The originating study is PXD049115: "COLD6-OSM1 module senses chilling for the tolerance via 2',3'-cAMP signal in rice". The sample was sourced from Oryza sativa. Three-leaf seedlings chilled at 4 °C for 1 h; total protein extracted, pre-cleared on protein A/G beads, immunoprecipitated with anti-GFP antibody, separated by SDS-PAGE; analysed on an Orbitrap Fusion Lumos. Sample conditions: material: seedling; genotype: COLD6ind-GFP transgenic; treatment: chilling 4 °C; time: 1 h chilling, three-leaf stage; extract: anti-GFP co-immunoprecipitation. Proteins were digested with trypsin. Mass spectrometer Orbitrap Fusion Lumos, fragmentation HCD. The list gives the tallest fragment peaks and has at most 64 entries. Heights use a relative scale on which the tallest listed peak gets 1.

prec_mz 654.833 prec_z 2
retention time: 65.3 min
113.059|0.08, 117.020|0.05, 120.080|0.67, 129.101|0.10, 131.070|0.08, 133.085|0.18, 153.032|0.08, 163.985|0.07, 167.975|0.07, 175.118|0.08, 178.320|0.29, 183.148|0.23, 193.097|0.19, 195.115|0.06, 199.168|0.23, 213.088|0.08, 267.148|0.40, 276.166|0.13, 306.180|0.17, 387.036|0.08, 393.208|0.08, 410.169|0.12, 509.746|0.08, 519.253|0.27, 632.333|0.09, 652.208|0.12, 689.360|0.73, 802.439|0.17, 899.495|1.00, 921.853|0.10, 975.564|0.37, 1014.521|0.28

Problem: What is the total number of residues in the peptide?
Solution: Number of residues: 12.

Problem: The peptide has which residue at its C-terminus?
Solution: It is arginine (R).

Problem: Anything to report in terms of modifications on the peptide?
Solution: No modifications to list.

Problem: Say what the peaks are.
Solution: 175.118 y1 | 276.166 y2 | 519.253 y5 | 632.333 y6 | 689.360 y7 | 802.439 y8 | 899.495 y9 | 1014.521 y10 | 410.169 b3 | 393.208 y8-NH3^2 | 267.148 a2 | 213.088 DP internal | 120.080 immonium F

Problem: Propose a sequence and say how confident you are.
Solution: FFDPLGLGGETR
P(correct): 99%

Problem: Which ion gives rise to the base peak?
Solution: At m/z 899.495: y9, corresponding to the last 9 residues (PLGLGGETR), charge 1+.